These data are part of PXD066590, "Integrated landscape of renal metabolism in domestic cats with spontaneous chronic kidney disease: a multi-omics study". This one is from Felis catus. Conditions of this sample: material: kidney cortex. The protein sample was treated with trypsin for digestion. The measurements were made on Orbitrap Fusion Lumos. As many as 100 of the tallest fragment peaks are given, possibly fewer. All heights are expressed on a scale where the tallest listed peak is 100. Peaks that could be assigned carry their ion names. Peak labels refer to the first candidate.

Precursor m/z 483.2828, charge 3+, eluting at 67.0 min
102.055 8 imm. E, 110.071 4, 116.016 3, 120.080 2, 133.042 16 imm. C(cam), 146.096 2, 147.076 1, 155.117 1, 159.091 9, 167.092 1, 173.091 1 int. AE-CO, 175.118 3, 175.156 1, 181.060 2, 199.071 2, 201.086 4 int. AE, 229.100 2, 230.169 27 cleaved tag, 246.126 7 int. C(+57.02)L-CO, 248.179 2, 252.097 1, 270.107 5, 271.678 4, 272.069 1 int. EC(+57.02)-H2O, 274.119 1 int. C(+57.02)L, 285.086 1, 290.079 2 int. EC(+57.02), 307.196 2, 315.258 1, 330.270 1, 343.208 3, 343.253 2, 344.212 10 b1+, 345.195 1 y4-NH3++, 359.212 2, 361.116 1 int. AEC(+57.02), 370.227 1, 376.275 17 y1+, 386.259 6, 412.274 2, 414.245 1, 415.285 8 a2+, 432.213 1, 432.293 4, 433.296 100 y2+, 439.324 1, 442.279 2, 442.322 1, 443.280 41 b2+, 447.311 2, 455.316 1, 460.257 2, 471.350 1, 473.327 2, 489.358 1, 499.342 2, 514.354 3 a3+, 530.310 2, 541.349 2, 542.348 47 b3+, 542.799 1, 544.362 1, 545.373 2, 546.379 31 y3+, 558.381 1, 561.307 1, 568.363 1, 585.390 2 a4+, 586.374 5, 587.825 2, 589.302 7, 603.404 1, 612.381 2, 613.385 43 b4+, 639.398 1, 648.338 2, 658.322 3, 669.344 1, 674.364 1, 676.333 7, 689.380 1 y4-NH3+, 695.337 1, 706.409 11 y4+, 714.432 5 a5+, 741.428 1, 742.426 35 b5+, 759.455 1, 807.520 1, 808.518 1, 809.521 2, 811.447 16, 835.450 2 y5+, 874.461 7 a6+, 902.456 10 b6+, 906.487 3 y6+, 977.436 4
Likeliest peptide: (+229.16)-NVVAEC(+57.02)LGK(+229.16)
Probability: 0.99
Modified residues: a TMT 6/10/11-plex tag on the N-terminus, carbamidomethylation on C6 and a TMT 6/10/11-plex tag on K9; Molecular formula: C57[13C]8H112N14[15N]2O18S; Calculated monoisotopic mass: 1446.8270 Da; Share of listed intensity explained: 73%; Organism: Felis catus; Precursor neutral mass: 1446.827 Da